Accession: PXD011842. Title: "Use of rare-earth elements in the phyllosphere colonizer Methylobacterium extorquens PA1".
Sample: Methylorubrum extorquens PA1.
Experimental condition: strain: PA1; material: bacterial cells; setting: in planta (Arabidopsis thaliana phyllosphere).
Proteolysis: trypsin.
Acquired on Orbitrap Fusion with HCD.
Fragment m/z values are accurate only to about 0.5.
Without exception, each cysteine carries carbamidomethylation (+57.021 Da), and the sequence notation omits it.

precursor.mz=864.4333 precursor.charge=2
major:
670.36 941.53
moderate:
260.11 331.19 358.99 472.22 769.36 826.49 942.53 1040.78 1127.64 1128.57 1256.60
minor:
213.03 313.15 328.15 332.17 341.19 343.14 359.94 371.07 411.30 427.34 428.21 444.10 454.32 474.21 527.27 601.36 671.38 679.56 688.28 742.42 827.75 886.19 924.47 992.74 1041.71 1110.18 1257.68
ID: SGDVIESVN[Deamidated]GVPVNNAR 95%
Mods: deamidation on N9 | Precursor error: +2.0 ppm | Explained intensity: 78% | Residues the ladder does not order: S1-D3, G10-V11, P12-V13, N14-R17
What each peak is:
mz,ion
260.11,b3
331.19,a4
341.19,b4-H2O
343.14,y3-NH3
358.99,b4
359.94,b4 13C
444.10,a5
454.32,b5-H2O
472.22,b5
474.21,y4
601.36,b6
670.36,y6
671.38,y6 13C
688.28,b7
769.36,y7 or b8-H2O
826.49,y8
924.47,y9-NH3
941.53,y9
942.53,y9 13C
1127.64,y11
1128.57,y11 13C
1256.60,y12
1257.68,y12 13C